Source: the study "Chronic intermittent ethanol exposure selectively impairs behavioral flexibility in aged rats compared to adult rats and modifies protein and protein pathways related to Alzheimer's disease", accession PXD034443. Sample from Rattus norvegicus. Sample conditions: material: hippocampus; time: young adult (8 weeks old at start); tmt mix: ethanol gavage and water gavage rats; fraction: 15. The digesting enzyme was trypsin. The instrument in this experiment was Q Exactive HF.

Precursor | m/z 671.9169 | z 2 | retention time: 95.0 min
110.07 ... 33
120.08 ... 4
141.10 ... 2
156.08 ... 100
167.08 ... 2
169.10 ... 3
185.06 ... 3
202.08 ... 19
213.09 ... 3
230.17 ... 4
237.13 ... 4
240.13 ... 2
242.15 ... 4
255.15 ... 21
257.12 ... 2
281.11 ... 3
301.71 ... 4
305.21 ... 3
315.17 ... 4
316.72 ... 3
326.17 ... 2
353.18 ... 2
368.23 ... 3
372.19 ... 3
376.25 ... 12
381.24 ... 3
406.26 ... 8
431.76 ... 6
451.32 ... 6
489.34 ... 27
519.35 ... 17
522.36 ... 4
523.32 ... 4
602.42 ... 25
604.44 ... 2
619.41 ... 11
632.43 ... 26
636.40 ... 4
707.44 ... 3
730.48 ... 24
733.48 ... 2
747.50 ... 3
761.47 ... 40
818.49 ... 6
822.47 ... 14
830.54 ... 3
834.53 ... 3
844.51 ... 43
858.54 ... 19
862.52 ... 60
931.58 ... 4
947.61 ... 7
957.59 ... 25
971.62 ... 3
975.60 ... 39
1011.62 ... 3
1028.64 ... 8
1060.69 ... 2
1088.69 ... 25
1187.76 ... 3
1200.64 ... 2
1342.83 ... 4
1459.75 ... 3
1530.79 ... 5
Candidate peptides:
1) [TMTpro]-TLLETLLVH (confidence 0.99)
Modified residues: a TMTpro tag on the N-terminus
Elemental formula: C56[13C]7H108N12[15N]2O17
Monoisotopic mass: 1341.8192 Da
Precursor mass error: +0.0 ppm
Protein: Protocadherin 1 (Pcdh1, A0A8I5XVV3)
Location: 813-821
Taxon: Rattus norvegicus
Precursor neutral mass: 1341.819 Da
Cleavage: one end was not made by the enzyme
Matched peaks: 110.07 imm(H) | 156.08 y_1 | 237.13 y_2-H2O | 255.15 y_2 | 305.21 cleaved tag | 368.23 y_3 | 406.26 b_1 | 519.35 b_2 | 604.44 a_3 | 632.43 b_3 | 733.48 a_4 | 761.47 b_4 | 834.53 a_5 | 844.51 b_5-H2O | 862.52 b_5 | 947.61 a_6 | 957.59 b_6-H2O | 975.60 b_6 | 1060.69 a_7 | 1088.69 b_7 | 1187.76 b_8 | 1342.83 p